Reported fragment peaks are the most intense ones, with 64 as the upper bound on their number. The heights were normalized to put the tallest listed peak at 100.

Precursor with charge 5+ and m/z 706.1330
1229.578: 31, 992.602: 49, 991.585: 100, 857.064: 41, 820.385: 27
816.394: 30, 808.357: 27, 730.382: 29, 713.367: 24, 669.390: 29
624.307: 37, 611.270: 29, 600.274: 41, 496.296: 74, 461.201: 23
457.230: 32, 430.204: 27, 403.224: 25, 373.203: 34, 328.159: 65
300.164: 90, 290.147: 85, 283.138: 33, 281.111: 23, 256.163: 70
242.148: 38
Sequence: GGNVFAALIQDQS(ph)EEEDEEEKHPPKPAKPEK (prob. 60%)
Explained peaks:
y3 +PEK 373.20
y6 +PAK 669.39
y9 +PPK 991.59
y9^2 496.30
b4 328.16
b8 730.38
y4-18^2 242.15
b7-17 600.27
a4 300.16
internal AAL 256.16
internal FAA 290.15

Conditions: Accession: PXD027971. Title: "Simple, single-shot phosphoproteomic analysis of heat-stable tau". The study covers Macaca mulatta and Rattus norvegicus. Experimental condition: material: dorsolateral prefrontal cortex; time: 7 years of age; age group: young; extract: heat-stable fraction, TiO2 phosphopeptide enrichment. The sample was digested using trypsin. Tandem mass spectra were obtained on Q Exactive.